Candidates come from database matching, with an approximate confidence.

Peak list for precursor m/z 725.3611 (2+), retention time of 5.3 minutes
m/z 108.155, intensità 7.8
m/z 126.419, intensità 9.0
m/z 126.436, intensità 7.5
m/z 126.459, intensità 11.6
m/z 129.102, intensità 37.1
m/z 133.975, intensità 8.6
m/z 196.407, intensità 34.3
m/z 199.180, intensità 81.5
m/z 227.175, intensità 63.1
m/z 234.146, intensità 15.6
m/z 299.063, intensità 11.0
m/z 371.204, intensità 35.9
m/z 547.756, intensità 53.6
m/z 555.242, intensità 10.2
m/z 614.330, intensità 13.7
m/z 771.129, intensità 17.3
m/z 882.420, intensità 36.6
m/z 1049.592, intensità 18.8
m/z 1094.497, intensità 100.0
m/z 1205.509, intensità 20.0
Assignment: LLEPDHMKDHSK
Match probability: 0.99
Formula: C62H100N18O20S
Theoretical neutral mass: 1448.7082 Da
Mass error: -0.4 ppm
Explained intensity: 74%
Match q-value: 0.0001
From protein: Dihydroneopterin aldolase/epimerase domain-containing protein (SMACR_04808, A0A8S8ZRG6)
Position in protein: 257-268
Peaks accounted for: 234.146 (y2 +SK) | 371.204 (y3 +H) | 614.330 (y5 +KD) | 882.420 (y7 +HM) | 1094.497 (y9 +PD) | 547.756 (y9++) | 227.175 (b2 +LL) | 129.102 (y1-H2O) | 199.180 (a2)

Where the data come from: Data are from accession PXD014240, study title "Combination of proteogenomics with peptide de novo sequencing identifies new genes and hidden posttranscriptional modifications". Species: Sordaria macrospora. The sample: strain: R19027 (wild type); genotype: wild type; genome: PRJNA391581; material: mycelium; time: 7 days; medium: BMM liquid medium; method: trypsin digestion, pH 8. The sample was digested using trypsin.